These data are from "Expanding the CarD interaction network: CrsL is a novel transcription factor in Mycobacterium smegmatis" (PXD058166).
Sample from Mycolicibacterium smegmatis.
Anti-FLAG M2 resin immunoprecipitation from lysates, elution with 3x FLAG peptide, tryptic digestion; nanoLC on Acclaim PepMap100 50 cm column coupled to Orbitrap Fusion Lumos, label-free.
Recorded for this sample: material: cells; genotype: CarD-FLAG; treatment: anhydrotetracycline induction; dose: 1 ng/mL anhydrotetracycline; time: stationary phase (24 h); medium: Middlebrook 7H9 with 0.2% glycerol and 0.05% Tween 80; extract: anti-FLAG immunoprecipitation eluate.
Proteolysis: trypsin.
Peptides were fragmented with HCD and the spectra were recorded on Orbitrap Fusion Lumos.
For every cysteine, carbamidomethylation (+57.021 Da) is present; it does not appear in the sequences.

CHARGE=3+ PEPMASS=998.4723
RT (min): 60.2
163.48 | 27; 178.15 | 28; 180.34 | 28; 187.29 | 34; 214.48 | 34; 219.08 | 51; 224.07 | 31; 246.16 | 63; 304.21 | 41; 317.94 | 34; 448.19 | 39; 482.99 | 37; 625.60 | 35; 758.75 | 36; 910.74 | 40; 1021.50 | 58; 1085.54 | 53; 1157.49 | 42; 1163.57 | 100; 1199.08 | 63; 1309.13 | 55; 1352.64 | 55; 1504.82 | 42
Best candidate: SMASGYAGVQNPLFFRDNTQMLFGDAR
Confidence: 0.90
Calculated mass: 2992.3960 Da
Mass error: -0.3 ppm
Intensity explained: 49%
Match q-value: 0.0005
Protein: NAD(P) transhydrogenase subunit beta (MSMEI_0105, I7FVJ9)
Taxon: Mycolicibacterium smegmatis
Interpreted peaks: 219.08 -> b_2; 246.16 -> y_2; 1021.50 -> y_17++; 1085.54 -> y_18++; 1163.57 -> y_20++; 1199.08 -> y_21++; 1309.13 -> y_23++; 1352.64 -> y_24++